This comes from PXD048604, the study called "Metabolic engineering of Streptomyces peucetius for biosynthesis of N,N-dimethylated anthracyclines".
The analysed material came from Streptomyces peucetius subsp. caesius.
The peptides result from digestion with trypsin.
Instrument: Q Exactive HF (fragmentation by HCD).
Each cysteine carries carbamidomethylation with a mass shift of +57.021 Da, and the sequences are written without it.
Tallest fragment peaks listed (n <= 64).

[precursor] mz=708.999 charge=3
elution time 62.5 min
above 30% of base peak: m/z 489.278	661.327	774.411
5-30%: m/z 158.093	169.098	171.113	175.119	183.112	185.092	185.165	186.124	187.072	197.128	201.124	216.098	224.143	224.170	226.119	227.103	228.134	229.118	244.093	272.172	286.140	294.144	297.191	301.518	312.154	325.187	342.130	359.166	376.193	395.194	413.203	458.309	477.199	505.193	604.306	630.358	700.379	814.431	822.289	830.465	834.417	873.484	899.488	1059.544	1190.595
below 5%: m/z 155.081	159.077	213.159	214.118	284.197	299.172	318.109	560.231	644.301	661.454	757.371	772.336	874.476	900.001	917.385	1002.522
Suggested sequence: EVTTPEDYMGEVIGDINSR
Confidence: firm
Mods: none | Chemical formula: C89H141N23O35S | Theoretical neutral mass: 2123.9681 Da | Matched intensity: 65% | Cleavages seen: 12 of 18 | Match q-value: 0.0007 | Species: Streptomyces peucetius | Order not shown by the fragments: E1-V2, T3-D7, N17-S18
Peak identities:
158.093: y1-NH3
159.077: GE-CO internal
171.113: IG internal
175.119: y1
185.165: VI-CO internal
187.072: GE internal
201.124: a2
213.159: VI internal
227.103: PE internal
228.134: IN internal
229.118: b2
286.140: GEV internal
294.144: y5-NH3²⁺
312.154: b3-H2O
318.109: MGE internal
342.130: PED internal
359.166: y3-NH3
376.193: y3
413.203: b4-H2O
489.278: y4
505.193: PEDY internal
604.306: y5
644.301: y6-NH3
661.327: y6
772.336: b7
774.411: y7
873.484: y8
917.385: b8-H2O
1002.522: y9
1059.544: y10
1190.595: y11